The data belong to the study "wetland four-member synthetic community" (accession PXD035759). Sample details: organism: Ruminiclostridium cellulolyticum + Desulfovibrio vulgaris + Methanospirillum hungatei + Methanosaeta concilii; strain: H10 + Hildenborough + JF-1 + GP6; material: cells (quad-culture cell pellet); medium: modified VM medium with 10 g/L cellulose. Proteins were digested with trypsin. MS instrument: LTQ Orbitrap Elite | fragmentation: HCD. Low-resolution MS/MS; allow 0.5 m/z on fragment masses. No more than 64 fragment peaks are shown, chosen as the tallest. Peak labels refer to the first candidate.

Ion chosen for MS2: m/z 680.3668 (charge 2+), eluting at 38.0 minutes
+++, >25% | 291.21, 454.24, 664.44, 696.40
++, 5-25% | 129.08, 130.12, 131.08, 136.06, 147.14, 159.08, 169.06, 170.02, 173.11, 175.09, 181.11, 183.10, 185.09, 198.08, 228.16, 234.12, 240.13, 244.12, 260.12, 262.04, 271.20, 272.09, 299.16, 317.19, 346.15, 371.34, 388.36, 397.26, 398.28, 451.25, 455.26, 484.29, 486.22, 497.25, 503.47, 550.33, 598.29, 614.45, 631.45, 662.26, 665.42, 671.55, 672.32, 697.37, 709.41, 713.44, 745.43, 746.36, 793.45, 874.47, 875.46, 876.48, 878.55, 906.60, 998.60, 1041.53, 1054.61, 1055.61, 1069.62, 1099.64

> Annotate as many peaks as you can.
| m/z | ion |
|---|---|
| 147.14 | y1 +K |
| 234.12 | y2 +S |
| 291.21 | y3 +G |
| 454.24 | y4 +Y |
| 664.44 | y6 +PI |
| 876.48 | y8 +PD |
| 272.09 | b2 +RD |
| 371.34 | b3 +V |
| 484.29 | b4 +L |
| 696.40 | b6 +PD |
| 793.45 | b7 +P |
| 906.60 | b8 +I |
| 1069.62 | b9 +Y |
| 550.33 | y5-NH3 |
| 598.29 | b11-H2O^2 |
| 244.12 | a2 |
| 878.55 | a8 |
| 1041.53 | a9 |
| 129.08 | y1-H2O or a1 |
| 671.55 | parent-H2O^2 |
| 136.06 | imm(Y) |
| 455.26 | y4+i |
| 665.42 | y6+i |
| 697.37 | b6+i |

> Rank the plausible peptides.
{"RDVLPDPIYGSK": 0.99}

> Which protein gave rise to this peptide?
Small ribosomal subunit protein uS7 (rpsG, B8I5N6, Ruminiclostridium cellulolyticum), residues 10 to 21.